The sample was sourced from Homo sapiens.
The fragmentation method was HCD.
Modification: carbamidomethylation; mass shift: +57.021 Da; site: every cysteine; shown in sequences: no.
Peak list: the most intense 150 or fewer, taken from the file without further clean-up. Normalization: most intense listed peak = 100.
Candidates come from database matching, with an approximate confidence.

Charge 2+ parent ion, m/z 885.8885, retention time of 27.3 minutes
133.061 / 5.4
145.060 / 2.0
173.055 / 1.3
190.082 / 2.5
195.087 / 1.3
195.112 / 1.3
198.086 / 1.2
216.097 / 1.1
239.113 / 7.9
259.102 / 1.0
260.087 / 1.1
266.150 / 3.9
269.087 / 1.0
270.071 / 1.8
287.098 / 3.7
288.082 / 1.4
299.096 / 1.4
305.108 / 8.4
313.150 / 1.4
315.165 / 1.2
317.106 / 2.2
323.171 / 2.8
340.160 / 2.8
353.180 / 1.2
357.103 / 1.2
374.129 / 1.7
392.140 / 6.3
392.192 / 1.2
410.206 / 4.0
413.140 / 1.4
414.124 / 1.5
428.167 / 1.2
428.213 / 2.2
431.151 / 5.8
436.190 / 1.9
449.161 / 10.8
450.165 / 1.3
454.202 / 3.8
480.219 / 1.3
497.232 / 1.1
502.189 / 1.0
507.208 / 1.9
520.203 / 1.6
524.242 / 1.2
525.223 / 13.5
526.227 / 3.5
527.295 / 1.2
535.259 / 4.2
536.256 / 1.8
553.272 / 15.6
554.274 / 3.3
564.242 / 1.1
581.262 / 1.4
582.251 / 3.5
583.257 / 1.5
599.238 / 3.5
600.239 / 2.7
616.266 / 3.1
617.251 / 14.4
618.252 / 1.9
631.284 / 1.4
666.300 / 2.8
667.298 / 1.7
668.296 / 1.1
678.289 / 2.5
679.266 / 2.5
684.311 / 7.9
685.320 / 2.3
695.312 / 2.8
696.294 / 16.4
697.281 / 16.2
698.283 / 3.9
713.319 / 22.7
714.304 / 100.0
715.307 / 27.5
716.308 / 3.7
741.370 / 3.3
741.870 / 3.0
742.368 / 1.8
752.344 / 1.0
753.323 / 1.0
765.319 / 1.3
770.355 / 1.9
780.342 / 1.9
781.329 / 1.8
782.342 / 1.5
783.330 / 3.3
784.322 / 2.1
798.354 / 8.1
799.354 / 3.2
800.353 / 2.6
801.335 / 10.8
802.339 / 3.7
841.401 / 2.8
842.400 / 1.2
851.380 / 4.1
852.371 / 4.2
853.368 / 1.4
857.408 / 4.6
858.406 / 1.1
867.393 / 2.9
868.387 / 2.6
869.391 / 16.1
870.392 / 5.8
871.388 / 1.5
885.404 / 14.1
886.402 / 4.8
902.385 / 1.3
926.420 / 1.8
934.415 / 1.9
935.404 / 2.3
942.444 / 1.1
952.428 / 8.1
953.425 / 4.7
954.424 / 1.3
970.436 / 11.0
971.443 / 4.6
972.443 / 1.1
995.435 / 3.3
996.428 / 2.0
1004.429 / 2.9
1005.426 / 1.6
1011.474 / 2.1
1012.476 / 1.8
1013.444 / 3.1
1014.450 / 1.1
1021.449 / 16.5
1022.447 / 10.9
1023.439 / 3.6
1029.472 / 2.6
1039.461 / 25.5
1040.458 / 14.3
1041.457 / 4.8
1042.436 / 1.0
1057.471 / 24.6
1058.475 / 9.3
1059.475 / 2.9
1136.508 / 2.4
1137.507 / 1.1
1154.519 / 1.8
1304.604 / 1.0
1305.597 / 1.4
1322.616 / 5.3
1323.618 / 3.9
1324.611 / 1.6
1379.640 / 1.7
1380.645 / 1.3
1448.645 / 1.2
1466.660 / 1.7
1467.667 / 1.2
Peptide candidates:
1. THTNVMNATSPPAGSN(deam)GN (prob. 0.98)
Error: -0.8 ppm
Share of listed intensity explained: 75%
Source protein: WD repeat-containing protein 20 (WDR20, Q8TBZ3)
Organism: Homo sapiens
Ions assigned: 133.061 y1; 145.060 int(GS); 173.055 y2-NH3; 190.082 y2; 195.112 int(PP); 198.086 int(TN-H2O); 216.097 int(TN); 239.113 b2; 260.087 int(GSN(deam)); 266.150 int(PPA); 287.098 y3-H2O; 288.082 y3-NH3; 305.108 y3; 313.150 int(PAGS); 315.165 int(TNV); 317.106 int(GSN(deam)G); 323.171 int(PPAG); 340.160 b3; 353.180 int(SPPA); 374.129 y4-H2O; 392.140 y4; 410.206 int(PPAGS); 431.151 y5-H2O; 436.190 b4-H2O; 449.161 y5; 450.165 y5 isotope; 454.202 b4; 502.189 y6-H2O; 520.203 y6; 535.259 b5-H2O; 553.272 b5; 554.274 b5 isotope; 599.238 y7-H2O; 600.239 y7-H2O isotope; 617.251 y7; 618.252 y7 isotope; 666.300 b6-H2O; 667.298 b6-H2O isotope; 668.296 b6-H2O 2nd isotope; 684.311 b6; 685.320 b6 isotope; 696.294 y8-H2O; 697.281 y8-NH3; 698.283 y8-NH3 isotope; 714.304 y8; 715.307 y8 isotope; 716.308 y8 2nd isotope; 770.355 a7; 780.342 b7-H2O; 781.329 b7-NH3; 782.342 b16-H2O 2+; 783.330 y9-H2O; 798.354 b7; 799.354 b7 isotope; 800.353 b7 2nd isotope; 801.335 y9; 802.339 y9 isotope; 841.401 a8; 842.400 a8 isotope; 851.380 b8-H2O; 852.371 b8-NH3; 853.368 b8-NH3 isotope; 869.391 b8; 870.392 b8 isotope; 871.388 b8 2nd isotope; 902.385 y10; 942.444 a9; 952.428 b9-H2O; 953.425 b9-H2O isotope; 954.424 b9-H2O 2nd isotope; 970.436 b9; 971.443 b9 isotope; 972.443 b9 2nd isotope; 1029.472 a10; 1039.461 b10-H2O; 1040.458 b10-H2O isotope; 1041.457 b10-H2O 2nd isotope; 1057.471 b10; 1058.475 b10 isotope; 1059.475 b10 2nd isotope; 1136.508 b11-H2O; 1137.507 b11-H2O isotope; 1154.519 b11; 1304.604 b13-H2O; 1305.597 b13-NH3; 1322.616 b13; 1323.618 b13 isotope; 1324.611 b13 2nd isotope; 1379.640 b14; 1380.645 b14 isotope; 1448.645 b15-H2O; 1466.660 b15; 1467.667 b15 isotope